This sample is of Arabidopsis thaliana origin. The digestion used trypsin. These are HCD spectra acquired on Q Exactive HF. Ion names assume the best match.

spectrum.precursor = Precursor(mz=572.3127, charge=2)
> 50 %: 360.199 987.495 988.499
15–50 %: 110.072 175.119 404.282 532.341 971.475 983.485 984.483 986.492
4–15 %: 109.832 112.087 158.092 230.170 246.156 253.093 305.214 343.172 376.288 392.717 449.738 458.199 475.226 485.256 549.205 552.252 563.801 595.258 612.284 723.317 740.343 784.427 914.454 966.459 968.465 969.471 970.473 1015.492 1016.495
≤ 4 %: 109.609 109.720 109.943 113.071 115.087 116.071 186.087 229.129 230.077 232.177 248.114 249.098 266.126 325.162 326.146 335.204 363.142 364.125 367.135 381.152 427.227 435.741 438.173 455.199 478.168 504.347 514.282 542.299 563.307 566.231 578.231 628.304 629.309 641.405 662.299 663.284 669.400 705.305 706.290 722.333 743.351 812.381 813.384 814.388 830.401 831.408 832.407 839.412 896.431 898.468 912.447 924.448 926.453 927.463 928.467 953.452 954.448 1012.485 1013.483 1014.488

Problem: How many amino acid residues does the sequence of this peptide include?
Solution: It contains 7 residues.

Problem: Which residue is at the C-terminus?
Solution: That is arginine (R).

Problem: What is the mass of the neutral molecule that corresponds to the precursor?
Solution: 1142.611 Da, from (m/z − 1.00728) × 2.

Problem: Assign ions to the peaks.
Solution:
y3 360.199
y1 175.119
b1 404.282
b2 532.341
Imm-H 110.072
b4 2+ 392.717
y6 740.343
b4 784.427
b5 2+ 449.738
y3-NH3 343.172
y5 612.284
a1 376.288
y4 475.226
y5-NH3 595.258
whole tag 305.214
y2 246.156
y1-NH3 158.092
p-NH3 2+ 563.801
Imm-R-NH3 112.087
b6 2+ 485.256
y6-NH3 723.317
y4-NH3 458.199
int HDNA 438.173
b3 669.400
b5 898.468
y2-NH3 229.129
int QHD 381.152
a3 641.405
int HDN 367.135
y6-H2O 722.333
p-H2O 2+ 563.307
a2 504.347

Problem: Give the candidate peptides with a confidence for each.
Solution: [TMTpro]-VQHDNAR
Est. probability: 0.99

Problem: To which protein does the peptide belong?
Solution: Glutamate dehydrogenase 1 (GDH1, Q43314), residues 56 to 62 (not unique: other genes encoding it, 9).

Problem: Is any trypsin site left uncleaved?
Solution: No missed sites.

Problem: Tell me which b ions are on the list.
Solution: b1, b2, b3, b4, b5 and b6.